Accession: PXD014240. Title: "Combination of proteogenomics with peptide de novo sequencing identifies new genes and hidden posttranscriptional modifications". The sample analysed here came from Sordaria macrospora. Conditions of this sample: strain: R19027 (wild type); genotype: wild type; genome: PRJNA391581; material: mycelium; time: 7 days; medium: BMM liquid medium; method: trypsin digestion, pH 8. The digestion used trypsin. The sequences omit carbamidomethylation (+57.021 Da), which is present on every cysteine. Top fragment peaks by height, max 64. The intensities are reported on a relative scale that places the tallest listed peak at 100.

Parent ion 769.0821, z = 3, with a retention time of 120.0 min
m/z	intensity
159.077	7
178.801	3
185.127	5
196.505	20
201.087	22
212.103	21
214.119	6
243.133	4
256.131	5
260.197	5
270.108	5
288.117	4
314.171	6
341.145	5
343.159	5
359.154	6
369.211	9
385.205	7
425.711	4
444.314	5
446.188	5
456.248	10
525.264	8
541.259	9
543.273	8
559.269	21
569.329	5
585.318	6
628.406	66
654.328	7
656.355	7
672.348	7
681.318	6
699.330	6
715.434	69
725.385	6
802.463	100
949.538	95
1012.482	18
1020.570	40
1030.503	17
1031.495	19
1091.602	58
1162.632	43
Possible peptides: {"GTAESLSAIEAIAAAFSSPSALLK": 0.99}
Molecular formula: C102H169N25O35; Theoretical neutral mass: 2304.2213 Da; Mass error: +1.4 ppm; Intensity explained: 85%; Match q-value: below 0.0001; Protein: Deoxyhypusine hydroxylase (LIA1, A0A8S9A426); Measured neutral mass: 2304.224 Da; Order taken from the database: G1-T2, A3-E4, S7-A11, P19-S20, A21-L22, L23-K24
Assigned peaks:
y8	802.463
y9	949.538
y7	715.434
y6	628.406
y11	1091.602
y12	1162.632
y10	1020.570
AE internal	201.087
b3-H2O	212.103
b6	559.269
b11-H2O	1012.482
b11	1030.503
PSAL internal	369.211
b6-H2O	541.259
b2	159.077
AIEA internal	385.205
AAA internal	214.119
b4	359.154
b8-H2O	699.330
AIE internal	314.171
b4-H2O	341.145
AES-H2O internal	270.108
y2	260.197
y4	444.314
SPSA internal	343.159
AI internal	185.127
b5	446.188
IE internal	243.133
AES internal	288.117